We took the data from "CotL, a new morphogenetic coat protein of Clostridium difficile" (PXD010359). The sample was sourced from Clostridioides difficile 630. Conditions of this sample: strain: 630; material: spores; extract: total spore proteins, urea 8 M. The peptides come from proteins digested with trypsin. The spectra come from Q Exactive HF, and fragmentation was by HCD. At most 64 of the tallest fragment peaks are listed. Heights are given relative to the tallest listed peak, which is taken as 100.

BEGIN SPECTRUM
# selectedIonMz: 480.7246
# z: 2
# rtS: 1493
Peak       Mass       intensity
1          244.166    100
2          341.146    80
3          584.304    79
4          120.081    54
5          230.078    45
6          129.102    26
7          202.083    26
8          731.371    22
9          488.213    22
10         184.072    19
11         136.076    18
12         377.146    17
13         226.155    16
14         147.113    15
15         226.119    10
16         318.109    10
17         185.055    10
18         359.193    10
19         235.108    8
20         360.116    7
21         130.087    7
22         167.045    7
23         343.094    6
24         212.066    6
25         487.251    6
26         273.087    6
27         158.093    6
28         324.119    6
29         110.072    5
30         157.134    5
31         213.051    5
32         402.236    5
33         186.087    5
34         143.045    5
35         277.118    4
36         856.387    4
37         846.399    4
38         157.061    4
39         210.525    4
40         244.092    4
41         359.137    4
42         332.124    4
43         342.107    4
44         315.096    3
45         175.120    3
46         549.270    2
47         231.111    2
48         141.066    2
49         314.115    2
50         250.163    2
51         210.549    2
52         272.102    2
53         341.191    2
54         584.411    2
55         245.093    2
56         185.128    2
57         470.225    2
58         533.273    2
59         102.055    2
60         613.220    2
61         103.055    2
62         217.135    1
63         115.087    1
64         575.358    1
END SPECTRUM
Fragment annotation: y1 +K = 147.113 | y2 +P = 244.166 | y3 +D = 359.193 | y4 +Q = 487.251 | y5 +P = 584.304 | y6 +F = 731.371 | y7 +D = 846.399 | b2 +ND = 230.078 | b3 +F = 377.146 | y1-H2O = 129.102 | y1-NH3 = 130.087 | y2-H2O = 226.155 | y4-NH3 = 470.225 | b2-H2O = 212.066 | b2-NH3 = 213.051 | b3-H2O = 359.137 | b3-NH3 = 360.116 | a2 = 202.083 | PQ internal = 226.119 | QD internal = 244.092 | PQD internal = 341.146 | DFPQ internal = 488.213 | imm F = 120.081
Likeliest peptide: NDFPQDPK (prob. 0.99)
PTMs: none; Formula: C42H61N11O15; Precursor error: -0.2 ppm; Backbone bonds with an ion: 7 of 7; From protein: Pyruvate, phosphate dikinase (ppdK, Q181Z4); Observed mass: 959.435 Da